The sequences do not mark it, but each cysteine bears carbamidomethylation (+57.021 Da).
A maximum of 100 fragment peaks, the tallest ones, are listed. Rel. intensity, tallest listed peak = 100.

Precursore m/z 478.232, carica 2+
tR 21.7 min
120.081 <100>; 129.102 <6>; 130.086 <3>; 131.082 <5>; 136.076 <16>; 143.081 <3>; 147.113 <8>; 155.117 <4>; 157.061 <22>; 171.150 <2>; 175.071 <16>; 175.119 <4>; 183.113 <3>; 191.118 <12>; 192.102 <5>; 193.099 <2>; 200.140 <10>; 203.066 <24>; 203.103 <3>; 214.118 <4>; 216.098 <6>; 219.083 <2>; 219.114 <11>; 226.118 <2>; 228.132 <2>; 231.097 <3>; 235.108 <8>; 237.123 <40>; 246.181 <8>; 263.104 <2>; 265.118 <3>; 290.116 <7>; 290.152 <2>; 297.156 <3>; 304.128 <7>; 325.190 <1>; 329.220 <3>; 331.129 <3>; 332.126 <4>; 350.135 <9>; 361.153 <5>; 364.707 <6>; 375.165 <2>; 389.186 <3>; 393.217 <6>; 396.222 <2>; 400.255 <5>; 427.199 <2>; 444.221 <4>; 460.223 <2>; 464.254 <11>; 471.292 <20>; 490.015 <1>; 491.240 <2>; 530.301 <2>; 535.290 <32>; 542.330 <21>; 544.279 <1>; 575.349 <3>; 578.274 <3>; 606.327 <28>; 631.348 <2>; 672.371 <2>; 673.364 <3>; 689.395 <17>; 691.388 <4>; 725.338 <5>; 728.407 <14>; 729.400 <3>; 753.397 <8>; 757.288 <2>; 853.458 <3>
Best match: SDFAAAM(ox)VK
Assignment confidence: very high, 99%
Calculated monoisotopic mass: 954.4481 Da
Share of listed intensity explained: 64%
Source protein: Peroxidase (OLEA9_A000398, A0A8S0QYF1)
Neutral mass: 954.449 Da
Order not fixed by the main ion series: S1-D2
Ions assigned: 120.081 = immonium F, 129.102 = y1-H2O, 130.086 = y1-NH3, 143.081 = int AA, 147.113 = y1, 175.071 = a2, 191.118 = int FA-CO, 203.066 = b2, 214.118 = int AAA, 219.114 = int FA, 235.108 = int DF-CO, 246.181 = y2, 263.104 = int DF, 290.116 = int AAM(ox), 290.152 = int FAA, 329.220 = y3-CH4SO, 332.126 = b3-H2O, 350.135 = b3, 361.153 = int AAAM(ox), 389.186 = int AAM(ox)V, 393.217 = y3, 400.255 = y4-CH4SO, 464.254 = y4, 471.292 = y5-CH4SO, 535.290 = y5, 542.330 = y6-CH4SO, 606.327 = y6, 689.395 = y7-CH4SO, 753.397 = y7

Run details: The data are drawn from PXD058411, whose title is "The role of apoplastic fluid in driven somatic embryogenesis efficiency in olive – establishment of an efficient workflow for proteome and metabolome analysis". Biological source: Olea europaea subsp. europaea. Sample details: strain: cultivar Galega vulgar, embryogenic line; material: conditioned culture medium (secretome). The proteins underwent trypsin digestion. Analysis was carried out on Orbitrap Exploris 240.